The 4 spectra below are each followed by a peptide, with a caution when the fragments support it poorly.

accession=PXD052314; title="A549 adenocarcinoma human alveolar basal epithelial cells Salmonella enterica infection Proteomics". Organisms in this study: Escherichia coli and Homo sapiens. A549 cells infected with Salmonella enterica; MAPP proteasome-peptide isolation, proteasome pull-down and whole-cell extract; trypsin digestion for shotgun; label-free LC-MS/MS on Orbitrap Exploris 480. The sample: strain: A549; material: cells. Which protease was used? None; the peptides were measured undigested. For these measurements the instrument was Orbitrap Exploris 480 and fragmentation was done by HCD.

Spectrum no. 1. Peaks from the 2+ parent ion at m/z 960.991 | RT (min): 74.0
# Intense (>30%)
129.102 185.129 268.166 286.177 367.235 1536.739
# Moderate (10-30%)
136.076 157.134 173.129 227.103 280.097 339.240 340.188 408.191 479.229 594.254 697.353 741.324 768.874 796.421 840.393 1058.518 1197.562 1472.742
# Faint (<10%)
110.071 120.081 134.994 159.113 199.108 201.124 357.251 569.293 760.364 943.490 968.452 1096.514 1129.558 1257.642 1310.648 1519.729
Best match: ALTVPELTQQVFDAKNM[Oxidation] (0.99)
Molecular formula: C84H137N21O28S
Matched intensity: 79%
Bonds covered: 13 of 16
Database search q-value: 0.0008
Protein match: Tubulin beta chain (TUBB, P07437)
Peak identities:
ion	m/z
Imm-F	120.08
a_2+	157.13
internal-TV-CO	173.13
b_2+	185.13
internal-PE-CO	199.11
internal-TV	201.12
internal-PE	227.10
b_3-H2O+	268.17
y_2+	280.10
b_3+	286.18
internal-PEL	340.19
b_4-H2O+	367.24
y_3+	408.19
y_4+	479.23
internal-PELTQ	569.29
y_5+	594.25
internal-PELTQQ	697.35
y_6+	741.32
y_13-NH3++	760.36
y_13++	768.87
y_7+	840.39
y_8+	968.45
y_9+	1096.51
y_10+	1197.56
y_11+	1310.65
y_13-CH4SO+	1472.74
y_13+	1536.74

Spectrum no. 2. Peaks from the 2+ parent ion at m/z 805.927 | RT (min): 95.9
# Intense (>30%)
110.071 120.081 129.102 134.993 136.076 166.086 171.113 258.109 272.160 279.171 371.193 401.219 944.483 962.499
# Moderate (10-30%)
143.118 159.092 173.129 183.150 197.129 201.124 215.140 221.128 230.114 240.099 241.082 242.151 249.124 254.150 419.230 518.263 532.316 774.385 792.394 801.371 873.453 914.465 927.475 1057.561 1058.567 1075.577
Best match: AVTFIGNSTAIQELF (0.99)
Molecular formula: C74H115N17O23
Matched intensity: 67%
Bonds covered: 8 of 14
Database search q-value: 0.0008
Protein match: Tubulin beta chain (TUBB, P07437)
Peak identities:
ion	m/z
Imm-F	120.08
a_2+	143.12
y_1+	166.09
b_2+	171.11
internal-VT-CO	173.13
internal-VT	201.12
internal-TF-CO	221.13
internal-QE-CO	230.11
internal-QE-H2O	240.10
internal-IQ	242.15
internal-TF	249.12
b_3-H2O+	254.15
internal-QE	258.11
b_3+	272.16
y_2+	279.17
internal-IQE	371.19
b_4-H2O+	401.22
b_4+	419.23
y_4-H2O+	518.26
b_5+	532.32
b_9-H2O+	873.45
b_10-H2O+	944.48
b_10+	962.50
b_11-H2O+	1057.56
b_11-NH3+	1058.57
b_11+	1075.58

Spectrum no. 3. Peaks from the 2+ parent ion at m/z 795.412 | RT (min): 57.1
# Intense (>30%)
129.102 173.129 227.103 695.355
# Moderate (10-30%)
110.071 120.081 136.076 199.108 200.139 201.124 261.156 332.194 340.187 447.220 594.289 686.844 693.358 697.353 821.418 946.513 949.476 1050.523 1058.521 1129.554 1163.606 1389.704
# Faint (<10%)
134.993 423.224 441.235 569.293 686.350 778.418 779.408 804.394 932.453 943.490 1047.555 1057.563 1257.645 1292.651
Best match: TVPELTQQVFDAKN (0.99)
Molecular formula: C70H112N18O24
Matched intensity: 70%
Bonds covered: 11 of 13
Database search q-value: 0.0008
Protein match: Tubulin beta chain (TUBB, P07437)
Peak identities:
ion	m/z
Imm-F	120.08
a_2+	173.13
internal-PE-CO	199.11
internal-AK	200.14
b_2+	201.12
internal-PE	227.10
y_2+	261.16
y_3+	332.19
internal-PEL	340.19
internal-PELT	441.24
y_4+	447.22
internal-PELTQ	569.29
y_5+	594.29
y_12-H2O++	686.35
y_12-NH3++	686.84
y_6+	693.36
y_12++	695.36
internal-PELTQQ	697.35
y_7-NH3+	804.39
y_7+	821.42
y_8-NH3+	932.45
y_8+	949.48
y_9+	1050.52
y_10+	1163.61
y_11+	1292.65
y_12+	1389.70

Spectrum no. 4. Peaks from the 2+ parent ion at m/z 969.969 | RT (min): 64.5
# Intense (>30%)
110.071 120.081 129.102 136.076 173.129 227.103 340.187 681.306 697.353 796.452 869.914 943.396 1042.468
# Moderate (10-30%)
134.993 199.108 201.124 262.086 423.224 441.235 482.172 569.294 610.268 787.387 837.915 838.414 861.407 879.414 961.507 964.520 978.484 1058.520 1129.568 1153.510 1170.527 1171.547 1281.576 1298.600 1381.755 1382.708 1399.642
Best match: TVPELTQQVFDAKNM[Oxidation]MA (0.55); alternatively TVPELTQQVFDAKNMM[Oxidation]A (0.40)
Protein match: Tubulin beta chain (TUBB, P07437)
Peak identities, taking the likeliest candidate:
ion	m/z
Imm-F	120.08
a_2+	173.13
b_2+	201.12
internal-PEL	340.19
internal-PELT	441.24
y_4+	482.17
internal-PELTQ	569.29
y_5+	610.27
y_6+	681.31
internal-PELTQQ	697.35
y_15-CH4SO++	837.92
y_15-CH4SO++ isotope	838.41
y_15-NH3++	861.41
y_15++	869.91
y_8+	943.40
y_9+	1042.47
y_10-NH3+	1153.51
y_10+	1170.53
y_11-NH3+	1281.58
y_11+	1298.60
y_12+	1399.64